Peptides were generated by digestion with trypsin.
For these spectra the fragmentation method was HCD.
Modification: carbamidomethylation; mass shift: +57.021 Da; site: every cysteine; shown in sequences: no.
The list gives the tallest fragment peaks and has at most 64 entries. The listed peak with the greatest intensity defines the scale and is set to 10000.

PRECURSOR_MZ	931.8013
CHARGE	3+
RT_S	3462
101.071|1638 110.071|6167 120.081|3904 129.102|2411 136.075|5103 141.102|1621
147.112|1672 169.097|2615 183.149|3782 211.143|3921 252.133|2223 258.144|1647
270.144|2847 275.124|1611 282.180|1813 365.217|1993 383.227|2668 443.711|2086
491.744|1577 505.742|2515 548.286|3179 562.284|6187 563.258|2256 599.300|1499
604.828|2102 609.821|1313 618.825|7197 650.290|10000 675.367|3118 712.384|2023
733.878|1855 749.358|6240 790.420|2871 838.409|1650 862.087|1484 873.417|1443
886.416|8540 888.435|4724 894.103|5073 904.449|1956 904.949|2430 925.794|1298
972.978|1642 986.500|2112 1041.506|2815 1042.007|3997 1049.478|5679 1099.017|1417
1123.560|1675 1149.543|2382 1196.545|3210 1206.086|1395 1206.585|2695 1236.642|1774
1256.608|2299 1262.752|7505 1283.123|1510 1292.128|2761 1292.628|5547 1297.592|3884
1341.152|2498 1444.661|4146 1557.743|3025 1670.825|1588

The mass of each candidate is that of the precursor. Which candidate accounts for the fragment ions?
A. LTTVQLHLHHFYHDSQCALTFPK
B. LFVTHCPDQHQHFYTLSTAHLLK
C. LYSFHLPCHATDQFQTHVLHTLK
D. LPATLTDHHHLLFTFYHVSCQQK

The peptide is LPATLTDHHHLLFTFYHVSCQQK (D). The number of matched b and y ions is 1 for A, 1 for B, 2 for C and 30 for D.

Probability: 0.99
Fragment ions: {"y1": 147.11, "y4": 563.26, "y5": 650.29, "y6": 749.36, "y7": 886.42, "y7^2+": 443.71, "y8": 1049.48, "y9": 1196.55, "y10": 1297.59, "y11": 1444.66, "y12": 1557.74, "y13": 1670.83, "y14^2+": 904.45, "y15^2+": 972.98, "y16^2+": 1041.51, "y17^2+": 1099.02, "y18^2+": 1149.54, "y19^2+": 1206.09, "y20^2+": 1256.61, "y21^2+": 1292.13, "y22^3+": 894.10, "b2": 211.14, "b3": 282.18, "b4": 383.23, "b7": 712.38, "b9": 986.50, "b10": 1123.56, "b10^2+": 562.28, "b11": 1236.64, "b11^2+": 618.83, "b12^2+": 675.37, "y1-H2O": 129.10, "y2-NH3": 258.14, "y21-H2O^2+": 1283.12, "b4-H2O": 365.22, "b11-H2O^2+": 609.82, "b14-H2O^2+": 790.42, "a2": 183.15, "prec-H2O^3+": 925.79, "internal PA-CO": 141.10, "internal PA": 169.10, "internal PAT-H2O": 252.13, "internal PAT": 270.14, "internal HH": 275.12, "internal PATLTD": 599.30, "immonium Q": 101.07, "immonium H": 110.07, "immonium F": 120.08, "immonium Y": 136.08, "y14^2+ 13C": 904.95, "y16^2+ 13C": 1042.01, "y19^2+ 13C": 1206.59, "y21^2+ 13C": 1292.63}